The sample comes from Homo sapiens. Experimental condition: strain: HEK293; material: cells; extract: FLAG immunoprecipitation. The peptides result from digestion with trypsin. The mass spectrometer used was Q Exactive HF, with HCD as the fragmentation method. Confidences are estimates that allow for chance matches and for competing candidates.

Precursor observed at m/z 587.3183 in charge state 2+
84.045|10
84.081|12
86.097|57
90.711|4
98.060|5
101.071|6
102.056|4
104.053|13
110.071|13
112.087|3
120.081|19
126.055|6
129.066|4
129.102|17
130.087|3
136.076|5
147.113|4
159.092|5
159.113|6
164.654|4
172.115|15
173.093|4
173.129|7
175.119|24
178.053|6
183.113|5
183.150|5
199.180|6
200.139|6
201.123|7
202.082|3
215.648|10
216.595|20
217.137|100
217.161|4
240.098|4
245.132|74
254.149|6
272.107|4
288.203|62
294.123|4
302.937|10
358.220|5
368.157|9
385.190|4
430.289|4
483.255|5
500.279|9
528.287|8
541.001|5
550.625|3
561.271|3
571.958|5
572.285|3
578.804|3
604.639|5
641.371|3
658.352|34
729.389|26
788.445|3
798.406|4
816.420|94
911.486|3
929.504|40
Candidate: MLISAASPDIR
Conf.: 0.99
Not ruled out: n/a
Modifications: none | Chemical formula: C50H88N14O16S | Precursor error: -0.3 ppm | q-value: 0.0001 | Organism: Homo sapiens | Measured neutral mass: 1172.622 Da | Order not fixed by the main ion series: M1-L2, A6-S7, P8-D9
Peak annotations: L/I immonium = 86.10; M immonium = 104.05; R-NH3 immonium = 112.09; int(IS-CO) = 173.13; y(1) = 175.12; int(IS-H2O) = 183.11; int(IS) = 201.12; a(2) = 217.14; b(2) = 245.13; y(2) = 288.20; b(3) = 358.22; y(4)-NH3 = 483.26; y(4) = 500.28; p-NH3^2 = 578.80; y(6) = 658.35; y(7) = 729.39; y(8)-H2O = 798.41; y(8) = 816.42; y(9)-H2O = 911.49; y(9) = 929.50